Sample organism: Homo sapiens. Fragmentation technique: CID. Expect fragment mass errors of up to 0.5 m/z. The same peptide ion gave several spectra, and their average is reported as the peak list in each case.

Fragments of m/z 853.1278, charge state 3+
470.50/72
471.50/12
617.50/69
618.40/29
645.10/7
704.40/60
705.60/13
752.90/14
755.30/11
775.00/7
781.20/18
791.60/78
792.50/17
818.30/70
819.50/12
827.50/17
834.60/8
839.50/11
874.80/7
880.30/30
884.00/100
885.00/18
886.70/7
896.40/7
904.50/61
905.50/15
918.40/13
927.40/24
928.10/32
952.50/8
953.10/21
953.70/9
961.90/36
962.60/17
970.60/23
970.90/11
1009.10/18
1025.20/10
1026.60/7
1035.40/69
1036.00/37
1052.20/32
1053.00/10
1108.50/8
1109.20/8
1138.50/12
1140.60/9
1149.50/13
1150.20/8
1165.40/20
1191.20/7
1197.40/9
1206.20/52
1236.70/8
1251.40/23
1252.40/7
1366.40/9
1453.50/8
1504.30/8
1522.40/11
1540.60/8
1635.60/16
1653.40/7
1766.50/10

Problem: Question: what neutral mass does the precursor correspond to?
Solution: 2556.362 Da, found by subtracting 1.00728 from the m/z and multiplying the difference by 3.

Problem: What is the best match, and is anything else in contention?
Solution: VELLYYVEELDSSLISSFPLLK (0.99)

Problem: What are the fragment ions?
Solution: 470.50 = y4; 617.50 = y5; 704.40 = y6; 791.60 = y7; 904.50 = y8; 775.00 = y14(2+); 839.50 = y15(2+); 970.60 = y17(2+); 1052.20 = y18(2+); 1108.50 = y19(2+); 1165.40 = y20(2+); 781.20 = b6; 880.30 = b7; 1138.50 = b9; 1251.40 = b10; 1366.40 = b11; 1453.50 = b12; 1540.60 = b13; 827.50 = b14(2+); 884.00 = b15(2+); 927.40 = b16(2+); 1149.50 = b20(2+); 1206.20 = b21(2+); 886.70 = y8-18; 645.10 = y12-18(2+); 818.30 = b14-18(2+); 874.80 = b15-18(2+); 918.40 = b16-18(2+); 1035.40 = b18-18(2+); 1140.60 = b20-18(2+); 471.50 = y4+i; 705.60 = y6+i; 792.50 = y7+i; 905.50 = y8+i; 1252.40 = b10+i

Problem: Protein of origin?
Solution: Glutathione S-transferase A1 (GSTA1, P08263), residues 161 to 182 (not unique: other genes encoding it, 1).

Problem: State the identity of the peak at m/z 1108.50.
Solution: Peak m/z 1108.50 -> y19(2+): the last 19 residues (LYYVEELDSSLISSFPLLK), charge 2+.

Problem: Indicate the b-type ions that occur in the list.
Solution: b6, b7, b9, b10, b11, b12, b13, b14, b15, b16, b20 and b21.

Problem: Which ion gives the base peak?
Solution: m/z: 884.00 | Ion: b15(2+) | Description: the first 15 residues (VELLYYVEELDSSLI), charge 2+